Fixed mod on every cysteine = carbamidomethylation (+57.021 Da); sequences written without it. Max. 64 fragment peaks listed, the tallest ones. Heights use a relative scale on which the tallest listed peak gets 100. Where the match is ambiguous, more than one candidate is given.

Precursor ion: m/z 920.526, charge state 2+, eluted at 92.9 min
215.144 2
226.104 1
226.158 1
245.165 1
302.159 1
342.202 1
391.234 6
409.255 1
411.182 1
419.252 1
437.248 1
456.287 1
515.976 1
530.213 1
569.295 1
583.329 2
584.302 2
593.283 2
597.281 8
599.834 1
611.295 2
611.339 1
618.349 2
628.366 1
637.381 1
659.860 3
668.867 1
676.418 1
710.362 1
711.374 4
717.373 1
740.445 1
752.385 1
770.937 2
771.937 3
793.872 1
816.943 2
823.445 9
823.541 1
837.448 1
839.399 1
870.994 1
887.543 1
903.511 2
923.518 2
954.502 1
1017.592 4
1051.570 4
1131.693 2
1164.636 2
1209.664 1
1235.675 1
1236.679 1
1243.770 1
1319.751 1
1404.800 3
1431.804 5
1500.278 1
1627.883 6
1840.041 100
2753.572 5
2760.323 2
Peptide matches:
1. VLSHCILVELATIFPK (confidence 99%)
Modified residues: only the fixed ones
Elemental formula: C86H142N20O22S
Monoisotopic mass: 1839.0328 Da
Matched intensity: 72%
Cleavages seen: 12 of 15
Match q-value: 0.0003
Protein: Hemoglobin, alpha embryonic 5 (LOC116044345, A0A8D0D5R6)
Measured neutral mass: 1839.037 Da
Identified fragments: 391.234 [y3], 1017.592 [y9], 1243.770 [y11], 770.937 [y13 2+], 1627.883 [y14], 870.994 [y15 2+], 437.248 [b4], 597.281 [b5], 710.362 [b6], 823.445 [b7], 1051.570 [b9], 1164.636 [b10], 1235.675 [b11], 618.349 [b11 2+], 668.867 [b12 2+], 659.860 [b12-H2O 2+], 1431.804 [b13-H2O], 409.255 [a4], 1840.041 [p], 342.202 [internal LVE], 411.182 [internal HCI], 1236.679 [b11 M+1]

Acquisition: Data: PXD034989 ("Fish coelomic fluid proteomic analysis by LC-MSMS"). Digestion protease: trypsin. The experiment used timsTOF Pro as its mass spectrometer.